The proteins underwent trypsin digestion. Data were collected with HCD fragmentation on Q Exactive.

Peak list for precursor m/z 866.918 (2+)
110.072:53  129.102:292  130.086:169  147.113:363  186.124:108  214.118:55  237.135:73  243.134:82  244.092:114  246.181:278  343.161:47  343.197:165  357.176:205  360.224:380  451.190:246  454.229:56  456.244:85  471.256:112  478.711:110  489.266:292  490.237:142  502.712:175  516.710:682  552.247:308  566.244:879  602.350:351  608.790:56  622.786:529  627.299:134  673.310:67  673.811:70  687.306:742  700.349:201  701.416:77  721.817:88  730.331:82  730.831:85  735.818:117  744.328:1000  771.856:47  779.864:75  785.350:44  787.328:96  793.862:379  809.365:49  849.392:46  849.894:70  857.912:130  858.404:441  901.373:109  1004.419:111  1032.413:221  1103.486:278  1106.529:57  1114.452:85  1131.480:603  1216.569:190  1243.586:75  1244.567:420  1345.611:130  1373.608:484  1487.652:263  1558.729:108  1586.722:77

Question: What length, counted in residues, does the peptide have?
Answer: Number of residues: 14.

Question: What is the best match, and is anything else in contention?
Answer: AFDRHC(+57.02)NMVLENVK
Reliability: near certain

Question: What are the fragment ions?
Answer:
147.113	y1
246.181	y2
360.224	y3
489.266	y4
602.350	y5
701.416	y6
1106.529	y9
1243.586	y10
700.349	y11++
490.237	b4
627.299	b5
787.328	b6
901.373	b7
451.190	b7++
1032.413	b8
516.710	b8++
1131.480	b9
566.244	b9++
1244.567	b10
622.786	b10++
1373.608	b11
687.306	b11++
1487.652	b12
744.328	b12++
1586.722	b13
793.862	b13++
129.102	y1-H2O
130.086	y1-NH3
343.197	y3-NH3
471.256	y4-H2O
1114.452	b9-NH3
735.818	b12-NH3++
785.350	b13-NH3++
1004.419	a8
1103.486	a9
1216.569	a10
1345.611	a11
1558.729	a13
857.912	p-H2O++
858.404	p-NH3++
186.124	internal NV-CO
214.118	internal NV
243.134	internal LE
244.092	internal EN
343.161	internal ENV
357.176	internal LEN
456.244	internal VLEN
110.072	immonium H